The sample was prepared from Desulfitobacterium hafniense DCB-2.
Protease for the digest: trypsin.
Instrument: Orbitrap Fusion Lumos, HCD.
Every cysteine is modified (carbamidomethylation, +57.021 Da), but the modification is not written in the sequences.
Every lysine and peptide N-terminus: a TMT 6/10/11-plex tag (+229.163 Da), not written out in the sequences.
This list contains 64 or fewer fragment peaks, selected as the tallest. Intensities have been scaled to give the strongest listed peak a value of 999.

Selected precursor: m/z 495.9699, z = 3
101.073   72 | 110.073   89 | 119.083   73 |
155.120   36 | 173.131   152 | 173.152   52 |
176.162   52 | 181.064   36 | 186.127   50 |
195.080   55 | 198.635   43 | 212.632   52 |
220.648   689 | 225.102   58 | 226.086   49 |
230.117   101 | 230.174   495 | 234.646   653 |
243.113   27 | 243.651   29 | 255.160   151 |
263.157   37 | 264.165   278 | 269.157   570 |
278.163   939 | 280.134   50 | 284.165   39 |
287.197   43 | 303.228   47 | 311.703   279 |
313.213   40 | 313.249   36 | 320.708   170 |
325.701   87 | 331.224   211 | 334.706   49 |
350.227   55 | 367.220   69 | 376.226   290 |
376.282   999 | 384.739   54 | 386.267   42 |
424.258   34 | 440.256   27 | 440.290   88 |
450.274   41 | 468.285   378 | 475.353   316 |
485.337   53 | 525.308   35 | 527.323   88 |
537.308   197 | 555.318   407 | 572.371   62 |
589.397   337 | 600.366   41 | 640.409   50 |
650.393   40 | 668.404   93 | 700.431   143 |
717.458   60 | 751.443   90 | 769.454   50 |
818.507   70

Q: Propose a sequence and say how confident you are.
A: THSLTQNVK [99%]

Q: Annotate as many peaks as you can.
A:
immonium Q: 101.073
immonium H: 110.073
internal-HS: 225.102
internal-TQ: 230.117
whole tag: 230.174
b2²⁺: 234.646
internal-QN: 243.113
b3-H2O²⁺: 269.157
b3²⁺: 278.163
a1: 303.228
b4-H2O²⁺: 325.701
b1: 331.224
b4²⁺: 334.706
b5-H2O²⁺: 376.226
y1: 376.282
b6-H2O²⁺: 440.256
a2: 440.290
b2-H2O: 450.274
b2: 468.285
y2: 475.353
a3: 527.323
b3-H2O: 537.308
b3: 555.318
y3-NH3: 572.371
y3: 589.397
a4: 640.409
b4-H2O: 650.393
b4: 668.404
y4-NH3: 700.431
y4: 717.458
b5-H2O: 751.443
b5: 769.454
y5: 818.507